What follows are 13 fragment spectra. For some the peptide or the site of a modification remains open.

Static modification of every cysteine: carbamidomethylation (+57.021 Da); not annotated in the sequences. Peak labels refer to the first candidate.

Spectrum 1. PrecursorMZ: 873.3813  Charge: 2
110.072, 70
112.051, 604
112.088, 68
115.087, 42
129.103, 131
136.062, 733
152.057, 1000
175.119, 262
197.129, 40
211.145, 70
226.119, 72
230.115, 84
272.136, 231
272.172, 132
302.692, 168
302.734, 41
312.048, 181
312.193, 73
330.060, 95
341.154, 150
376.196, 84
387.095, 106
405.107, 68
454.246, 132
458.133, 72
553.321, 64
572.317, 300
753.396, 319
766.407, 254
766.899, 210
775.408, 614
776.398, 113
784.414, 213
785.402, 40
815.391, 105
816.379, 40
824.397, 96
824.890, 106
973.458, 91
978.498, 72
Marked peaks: 175.119 [y1 +R] | 376.196 [y3 +SN] | 572.317 [y5 +PV] | 272.136 [b2 +RD] | 341.154 [b3-H3PO4] | 454.246 [b4-H3PO4] | 824.397 [precursor-H3PO4(2+)] | 112.088 [R-NH3 immonium]
Best hit: RDS(+79.97)IVASPTS(+79.97)PVSNR
Probability: 40%
Other candidates: RDS(+79.97)IVAS(+79.97)PTSPVSNR [30%]; RDS(+79.97)IVASPT(+79.97)SPVSNR [10%]; RDSIVAS(+79.97)PTS(+79.97)PVSNR [10%]
Same sequence; the site is what is uncertain.
From protein: Signal transduction protein Syg1 (NCU04201, Q1K7D4) | Observed mass: 1744.748 Da

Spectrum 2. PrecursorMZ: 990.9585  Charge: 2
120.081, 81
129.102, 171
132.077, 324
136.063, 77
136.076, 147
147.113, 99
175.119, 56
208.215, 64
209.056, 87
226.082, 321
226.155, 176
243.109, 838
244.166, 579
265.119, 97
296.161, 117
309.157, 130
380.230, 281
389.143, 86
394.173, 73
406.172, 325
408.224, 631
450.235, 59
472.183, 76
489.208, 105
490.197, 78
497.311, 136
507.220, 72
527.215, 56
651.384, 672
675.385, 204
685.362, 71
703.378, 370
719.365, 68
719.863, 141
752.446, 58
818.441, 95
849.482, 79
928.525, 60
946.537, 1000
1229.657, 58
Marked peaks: 147.113 [y1 +K] | 244.166 [y2 +P] | 497.311 [y5 +PGV] | 651.384 [y7 +PG] | 849.482 [y9 +PT] | 946.537 [y10 +P] | 243.109 [b2 +NQ] | 406.172 [b3 +Y] | 507.220 [b4 +T] | 129.102 [y1-H2O] | 226.155 [y2-H2O] | 928.525 [y10-H2O] | 1229.657 [y13-H3PO4] | 226.082 [b2-NH3] | 389.143 [b3-NH3] | 489.208 [b4-H2O] | 490.197 [b4-NH3] | 265.119 [internal YT] | 296.161 [internal PPT] | 309.157 [internal PGPG] | 408.224 [internal PGPGV] | 450.235 [internal PPTPG] | 527.215 [internal YTFD] | 120.081 [F immonium] | 136.076 [Y immonium]
Best hit: NQYTFDS(+79.97)VPPTPGPGVPK
Probability: 99%
Matched intensity: 75% | From protein: ribose-phosphate diphosphokinase (NCU01786, Q1K4Q8) | Observed mass: 1979.902 Da

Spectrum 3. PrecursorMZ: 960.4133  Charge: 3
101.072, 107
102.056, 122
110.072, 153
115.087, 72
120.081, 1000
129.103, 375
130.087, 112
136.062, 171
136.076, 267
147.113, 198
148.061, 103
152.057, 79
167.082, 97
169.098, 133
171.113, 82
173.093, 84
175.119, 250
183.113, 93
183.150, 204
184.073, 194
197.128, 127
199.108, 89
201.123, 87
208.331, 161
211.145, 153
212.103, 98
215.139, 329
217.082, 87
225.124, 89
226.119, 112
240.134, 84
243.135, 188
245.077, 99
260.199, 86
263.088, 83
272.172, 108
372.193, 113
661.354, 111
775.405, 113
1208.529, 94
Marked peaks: 147.113 [y1 +K] | 260.199 [y2 +I] | 661.354 [y6] | 1208.529 [y11] | 243.135 [b2 +EL] | 129.103 [y1-H2O] | 130.087 [y1-NH3] | 225.124 [b2-H2O] | 372.193 [b3-H2O] | 102.056 [a1] | 215.139 [a2] | 120.081 [F immonium]
Best hit: ELFADDEEDTLS(+79.97)LLDDSTEASNEIK
Probability: 35%
Other candidates: ELFADDEEDT(+79.97)LSLLDDSTEASNEIK [15%]
Same sequence; the site is what is uncertain.
Observed mass: 2878.218 Da

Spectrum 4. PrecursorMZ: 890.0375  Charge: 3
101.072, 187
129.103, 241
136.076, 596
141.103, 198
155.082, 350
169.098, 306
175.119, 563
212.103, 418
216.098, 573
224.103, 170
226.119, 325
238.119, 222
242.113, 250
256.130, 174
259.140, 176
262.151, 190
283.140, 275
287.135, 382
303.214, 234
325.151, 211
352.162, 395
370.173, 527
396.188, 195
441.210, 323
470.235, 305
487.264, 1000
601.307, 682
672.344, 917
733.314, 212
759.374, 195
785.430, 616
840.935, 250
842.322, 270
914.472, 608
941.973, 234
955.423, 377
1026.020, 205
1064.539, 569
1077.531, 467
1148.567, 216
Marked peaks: 175.119 [y1 +R] | 262.151 [y2 +S] | 487.264 [y4 +PQ] | 601.307 [y5 +N] | 672.344 [y6 +A] | 785.430 [y7 +L] | 914.472 [y8 +E] | 1077.531 [y9 +Y] | 1148.567 [y10 +A] | 759.374 [y14(2+)] | 470.235 [y4-NH3] | 155.082 [internal PG] | 212.103 [internal NP] | 216.098 [internal SQ] | 224.103 [internal PGS-H2O] | 226.119 [internal PQ] | 242.113 [internal PGS] | 283.140 [internal ANP] | 287.135 [internal SQA] | 370.173 [internal PGSQ] | 441.210 [internal PGSQA] | 101.072 [Q immonium] | 136.076 [Y immonium]
Best hit: ADS(+79.97)T(+79.97)LSDGMLPGSQAYELANPQSR
Probability: 40%
Other candidates: ADS(+79.97)TLS(+79.97)DGMLPGSQAYELANPQSR [25%]; ADST(+79.97)LS(+79.97)DGMLPGSQAYELANPQSR [20%]
Same sequence; the site is what is uncertain.
From protein: WD repeat protein (NCU06039, Q7S4E6) | Observed mass: 2667.091 Da

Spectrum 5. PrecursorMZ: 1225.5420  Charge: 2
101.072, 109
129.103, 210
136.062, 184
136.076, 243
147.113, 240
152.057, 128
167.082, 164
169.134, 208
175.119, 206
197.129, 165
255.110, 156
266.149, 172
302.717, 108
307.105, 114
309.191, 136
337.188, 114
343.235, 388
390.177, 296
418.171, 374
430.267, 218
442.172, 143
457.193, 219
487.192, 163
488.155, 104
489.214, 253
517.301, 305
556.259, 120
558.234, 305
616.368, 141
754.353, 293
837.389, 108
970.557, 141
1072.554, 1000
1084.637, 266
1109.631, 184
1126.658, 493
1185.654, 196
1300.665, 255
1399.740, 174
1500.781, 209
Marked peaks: 147.113 [y1 +K] | 343.235 [y3 +PV] | 430.267 [y4 +S] | 517.301 [y5 +S] | 616.368 [y6 +V] | 1072.554 [y10] | 1300.665 [y12 +DI] | 1399.740 [y13 +V] | 1500.781 [y14 +T] | 129.103 [y1-H2O] | 255.110 [b4-H3PO4] | 418.171 [b5-H3PO4] | 489.214 [b6-H3PO4] | 101.072 [a2] | 169.134 [internal PV-CO] | 197.129 [internal PV] | 457.193 [internal PTEE] | 556.259 [internal PTEEV] | 136.076 [Y immonium]
Best hit: AGS(+79.97)GYAS(+79.97)PVTVDIPTEEVSSPVK
Probability: 98%
Matched intensity: 55% | From protein: Involucrin repeat protein (NCU02793, V5IRA6) | Observed mass: 2449.069 Da

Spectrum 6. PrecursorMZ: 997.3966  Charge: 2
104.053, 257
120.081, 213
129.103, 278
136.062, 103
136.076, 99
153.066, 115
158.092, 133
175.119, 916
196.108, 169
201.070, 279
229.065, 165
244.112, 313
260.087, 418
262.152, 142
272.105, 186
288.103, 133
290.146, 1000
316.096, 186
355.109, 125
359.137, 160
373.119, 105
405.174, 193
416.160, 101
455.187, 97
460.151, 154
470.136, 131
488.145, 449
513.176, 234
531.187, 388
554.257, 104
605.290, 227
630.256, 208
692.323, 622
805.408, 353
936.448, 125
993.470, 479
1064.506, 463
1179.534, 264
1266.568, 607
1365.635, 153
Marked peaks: 175.119 [y1 +R] | 290.146 [y2 +D] | 405.174 [y3 +D] | 605.290 [y5 +SL] | 692.323 [y6 +S] | 805.408 [y7 +I] | 936.448 [y8 +M] | 993.470 [y9 +G] | 1064.506 [y10 +A] | 1179.534 [y11 +D] | 1266.568 [y12 +S] | 1365.635 [y13 +V] | 158.092 [y1-NH3] | 272.105 [b3-H2O] | 359.137 [b4-H3PO4] | 416.160 [b5-H3PO4] | 531.187 [b6-H3PO4] | 630.256 [b7-H3PO4] | 104.053 [M immonium]
Best hit: ASMS(+79.97)GDVSDAGMISSLDDR
Probability: 70%
Other candidates: AS(+79.97)MSGDVSDAGMISSLDDR [25%]
Same sequence; the site is what is uncertain.
From protein: Rho GTPase activator (NCU00196, U9W393) | Observed mass: 1992.779 Da

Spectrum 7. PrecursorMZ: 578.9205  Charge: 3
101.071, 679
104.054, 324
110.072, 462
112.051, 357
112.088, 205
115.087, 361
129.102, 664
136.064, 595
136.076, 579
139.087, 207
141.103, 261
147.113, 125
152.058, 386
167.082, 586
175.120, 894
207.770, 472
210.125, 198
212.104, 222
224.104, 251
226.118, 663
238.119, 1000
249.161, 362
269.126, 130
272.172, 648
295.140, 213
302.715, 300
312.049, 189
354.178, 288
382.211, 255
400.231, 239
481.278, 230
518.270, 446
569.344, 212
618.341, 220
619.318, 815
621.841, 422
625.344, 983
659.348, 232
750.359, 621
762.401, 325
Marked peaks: 175.120 [y1 +R] | 518.270 [y4 +SQQ] | 619.318 [y5 +T] | 750.359 [y6 +M] | 249.161 [a2] | 212.104 [internal PGG] | 101.071 [Q immonium] | 104.054 [M immonium] | 112.088 [R-NH3 immonium] | 136.076 [Y immonium]
Best hit: LYS(+79.97)PGGTTQMTSQQR
Probability: 55%
Other candidates: LY(+79.97)SPGGTTQMTSQQR [15%]; LYSPGGT(+79.97)TQMTSQQR [10%]; LYSPGGTT(+79.97)QMTSQQR [10%]
Same sequence; the site is what is uncertain.
From protein: C2H2 transcription factor (NCU02621, Q7SFZ9) | Observed mass: 1733.740 Da

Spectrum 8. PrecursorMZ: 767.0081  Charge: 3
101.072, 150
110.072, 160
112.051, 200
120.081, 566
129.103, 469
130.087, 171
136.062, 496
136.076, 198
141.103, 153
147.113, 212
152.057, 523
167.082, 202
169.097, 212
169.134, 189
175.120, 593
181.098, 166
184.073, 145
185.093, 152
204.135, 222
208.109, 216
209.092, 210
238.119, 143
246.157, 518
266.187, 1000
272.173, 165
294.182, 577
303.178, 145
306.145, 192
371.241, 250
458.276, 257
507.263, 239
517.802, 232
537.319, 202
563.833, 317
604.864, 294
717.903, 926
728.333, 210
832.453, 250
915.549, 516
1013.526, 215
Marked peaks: no assignments
Best hit: no confident match
Observed mass: 2298.002 Da

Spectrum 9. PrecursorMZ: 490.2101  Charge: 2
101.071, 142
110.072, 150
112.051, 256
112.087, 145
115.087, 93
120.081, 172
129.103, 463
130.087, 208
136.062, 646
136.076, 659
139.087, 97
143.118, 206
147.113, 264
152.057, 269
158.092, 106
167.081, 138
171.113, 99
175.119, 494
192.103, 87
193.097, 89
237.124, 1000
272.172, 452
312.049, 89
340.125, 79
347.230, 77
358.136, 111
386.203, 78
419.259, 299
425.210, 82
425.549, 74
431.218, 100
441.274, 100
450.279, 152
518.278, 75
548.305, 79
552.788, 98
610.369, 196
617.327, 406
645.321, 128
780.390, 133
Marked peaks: 147.113 [y1 +K] | 347.230 [y3 +SI] | 548.305 [y5 +SN] | 129.103 [y1-H2O] | 130.087 [y1-NH3] | 617.327 [y6-H3PO4] | 780.390 [y7-H3PO4] | 237.124 [a2] | 136.076 [Y immonium]
Best hit: TYS(+79.97)SNSIK
Probability: 90%
Matched intensity: 38% | From protein: Serine/threonine-protein kinase nrc-2 (nrc-2, O42626) | Observed mass: 978.406 Da

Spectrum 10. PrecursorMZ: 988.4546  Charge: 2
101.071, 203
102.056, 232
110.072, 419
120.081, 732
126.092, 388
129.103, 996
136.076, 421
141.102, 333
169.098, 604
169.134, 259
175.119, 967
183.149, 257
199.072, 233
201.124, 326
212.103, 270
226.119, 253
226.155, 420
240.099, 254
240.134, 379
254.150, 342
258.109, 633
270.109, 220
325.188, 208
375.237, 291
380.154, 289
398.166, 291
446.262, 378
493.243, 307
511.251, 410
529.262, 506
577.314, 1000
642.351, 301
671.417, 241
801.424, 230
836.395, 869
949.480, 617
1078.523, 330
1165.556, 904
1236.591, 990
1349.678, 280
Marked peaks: 175.119 [y1 +R] | 375.237 [y3 +SI] | 577.314 [y5 +AM] | 836.395 [y8 +GSD] | 949.480 [y9 +L] | 1078.523 [y10 +E] | 1165.556 [y11 +S] | 1236.591 [y12 +A] | 1349.678 [y13 +L] | 258.109 [b3-H2O] | 529.262 [b6-H3PO4] | 642.351 [b7-H3PO4] | 201.124 [internal SI] | 102.056 [E immonium]
Best hit: SSTLS(+79.97)ALASELGSDAMSIR
Probability: 55%
Other candidates: S(+79.97)STLSALASELGSDAMSIR [20%]; SST(+79.97)LSALASELGSDAMSIR [15%]; SS(+79.97)TLSALASELGSDAMSIR [5%]
Same sequence; the site is what is uncertain.
From protein: Low-temperature viability protein ltv1 (NCU04165, Q1K6P5) | Observed mass: 1974.895 Da

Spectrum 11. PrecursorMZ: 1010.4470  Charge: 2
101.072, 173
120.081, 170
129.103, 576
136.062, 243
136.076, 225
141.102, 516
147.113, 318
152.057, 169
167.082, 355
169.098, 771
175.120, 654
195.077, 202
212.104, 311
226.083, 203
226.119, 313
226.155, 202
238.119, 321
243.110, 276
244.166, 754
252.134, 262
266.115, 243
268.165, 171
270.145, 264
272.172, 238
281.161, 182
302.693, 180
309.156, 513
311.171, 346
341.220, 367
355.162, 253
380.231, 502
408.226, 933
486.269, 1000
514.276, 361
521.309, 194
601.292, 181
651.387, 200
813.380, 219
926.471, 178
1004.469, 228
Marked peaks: 175.120 [y1 +R] | 486.269 [y4 +PVD] | 601.292 [y5 +D] | 813.380 [y7 +PD] | 926.471 [y8 +L] | 238.119 [b3-H3PO4] | 309.156 [b4-H3PO4] | 408.226 [b5-H3PO4] | 521.309 [b6-H3PO4] | 268.165 [internal PAV]
Best hit: AS(+79.97)PAVITGSDDLPDDPVDR
Probability: 95%
Matched intensity: 32% | From protein: Defective in methylation-7 protein (dim-7, Q1K7K7) | Observed mass: 2018.879 Da

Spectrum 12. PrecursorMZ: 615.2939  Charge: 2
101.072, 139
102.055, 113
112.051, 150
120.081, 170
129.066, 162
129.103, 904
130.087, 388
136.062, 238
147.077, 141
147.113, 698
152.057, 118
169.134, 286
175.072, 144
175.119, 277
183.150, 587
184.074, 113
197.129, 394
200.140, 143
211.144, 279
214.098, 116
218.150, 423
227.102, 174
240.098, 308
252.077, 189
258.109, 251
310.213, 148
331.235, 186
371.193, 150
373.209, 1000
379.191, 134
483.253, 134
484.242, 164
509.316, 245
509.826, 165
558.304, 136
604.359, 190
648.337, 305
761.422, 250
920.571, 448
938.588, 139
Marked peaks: 147.113 [y1 +K] | 373.209 [y3 +PE] | 648.337 [y5 +FQ] | 761.422 [y6 +I] | 175.072 [b2 +SS] | 129.103 [y1-H2O] | 130.087 [y1-NH3] | 483.253 [y4-H2O] | 484.242 [y4-NH3] | 258.109 [b3-H3PO4] | 371.193 [b4-H3PO4] | 147.077 [a2] | 101.072 [Q immonium] | 102.055 [E immonium] | 120.081 [F immonium]
Best hit: SST(+79.97)LIFQPEK
Probability: 90%
Matched intensity: 46% | From protein: Calcineurin binding protein (NCU01504, Q1K5K7) | Observed mass: 1228.573 Da

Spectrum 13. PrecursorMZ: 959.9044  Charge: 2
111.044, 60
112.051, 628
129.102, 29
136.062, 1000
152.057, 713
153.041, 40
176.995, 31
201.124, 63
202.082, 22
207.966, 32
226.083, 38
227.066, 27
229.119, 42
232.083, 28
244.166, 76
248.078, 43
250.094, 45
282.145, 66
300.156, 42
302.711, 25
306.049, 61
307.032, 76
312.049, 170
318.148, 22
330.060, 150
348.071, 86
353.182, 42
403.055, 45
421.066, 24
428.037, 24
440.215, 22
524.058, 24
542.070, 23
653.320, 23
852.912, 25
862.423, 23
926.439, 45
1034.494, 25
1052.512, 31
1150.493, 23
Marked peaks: 244.166 [y2 +PK] | 229.119 [b2 +EV] | 300.156 [b3 +A] | 129.102 [y1-H2O] | 1150.493 [y11-H3PO4] | 282.145 [b3-H2O] | 353.182 [b4-H2O] | 440.215 [b5-H2O] | 653.320 [b7-H2O] | 201.124 [a2]
Best hit: EVAASNVS(+79.97)GGESRPSS(+79.97)PK
Probability: 10%
Other candidates: EVAASNVSGGES(+79.97)RPSS(+79.97)PK [10%]; EVAASNVSGGESRPS(+79.97)S(+79.97)PK [10%]; EVAAS(+79.97)NVSGGESRPSS(+79.97)PK [10%]
Same sequence; the site is what is uncertain.
Observed mass: 1917.794 Da

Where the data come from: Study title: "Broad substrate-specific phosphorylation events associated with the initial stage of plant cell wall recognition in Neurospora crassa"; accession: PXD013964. Source organism: Neurospora crassa. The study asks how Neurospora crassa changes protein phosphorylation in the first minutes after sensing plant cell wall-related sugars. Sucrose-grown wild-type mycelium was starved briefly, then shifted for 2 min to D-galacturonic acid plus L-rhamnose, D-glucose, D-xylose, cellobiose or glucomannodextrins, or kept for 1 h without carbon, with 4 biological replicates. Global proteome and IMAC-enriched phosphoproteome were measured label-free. For digestion, trypsin was used. Spectrometer: Q Exactive.